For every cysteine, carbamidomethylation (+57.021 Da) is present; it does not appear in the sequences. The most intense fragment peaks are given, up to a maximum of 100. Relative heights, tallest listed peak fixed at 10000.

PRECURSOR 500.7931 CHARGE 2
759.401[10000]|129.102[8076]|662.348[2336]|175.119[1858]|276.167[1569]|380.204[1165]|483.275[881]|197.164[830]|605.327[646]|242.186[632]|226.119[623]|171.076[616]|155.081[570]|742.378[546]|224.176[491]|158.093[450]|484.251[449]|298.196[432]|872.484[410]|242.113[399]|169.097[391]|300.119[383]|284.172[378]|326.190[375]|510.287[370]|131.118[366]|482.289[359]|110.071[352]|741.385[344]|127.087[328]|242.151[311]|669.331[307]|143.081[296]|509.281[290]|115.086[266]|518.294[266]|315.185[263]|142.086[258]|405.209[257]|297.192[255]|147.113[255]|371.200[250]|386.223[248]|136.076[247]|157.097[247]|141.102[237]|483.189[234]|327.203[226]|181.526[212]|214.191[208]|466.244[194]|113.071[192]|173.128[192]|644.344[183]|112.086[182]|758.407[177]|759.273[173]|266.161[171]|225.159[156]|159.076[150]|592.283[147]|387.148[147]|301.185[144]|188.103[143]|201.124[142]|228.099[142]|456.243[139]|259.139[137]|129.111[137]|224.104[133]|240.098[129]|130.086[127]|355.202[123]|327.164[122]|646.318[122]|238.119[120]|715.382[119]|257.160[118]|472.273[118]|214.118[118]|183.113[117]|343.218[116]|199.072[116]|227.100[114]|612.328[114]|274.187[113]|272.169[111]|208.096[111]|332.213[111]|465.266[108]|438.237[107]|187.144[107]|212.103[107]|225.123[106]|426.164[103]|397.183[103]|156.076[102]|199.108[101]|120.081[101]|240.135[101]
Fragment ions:
y1+: 175.119
y2+: 276.167
y3+: 405.209
y4+: 518.294
y5+: 605.327
y6+: 662.348
y7+: 759.401
y7++: 380.204
y8+: 872.484
b2+: 242.186
b5++: 242.151
y1-NH3+: 158.093
y2-NH3+: 259.139
y7-H2O+: 741.385
y7-NH3+: 742.378
y7-H2O++: 371.200
b2-H2O+: 224.176
b2-NH3+: 225.159
a2+: 214.191
PG-CO internal: 127.087
PG internal: 155.081
SL-CO internal: 173.128
SL-H2O internal: 183.113
SL internal: 201.124
PGS-H2O internal: 224.104
PGS internal: 242.113
immonium R-NH3: 112.086
Candidate: KIPGSLETR (99%)
Modified residues: none
Formula: C43H77N13O14
Calculated mass: 999.5713 Da
Cleavages seen: 8 of 8
Taxon: Mus musculus
Measured neutral mass: 999.572 Da
Stretches of unproven order: none

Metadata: Organism(s): Mus musculus. Recorded for this sample: material: liver extracellular matrix scaffold; genotype: wild type (Mfap2+/+ littermate); treatment: carbon tetrachloride (CCl4) injection; time: 8 weeks of CCl4; extract: decellularized insoluble matrix, in-solution digest. The proteins underwent trypsin digestion. MS2 spectra: HCD, acquired on LTQ Orbitrap Elite.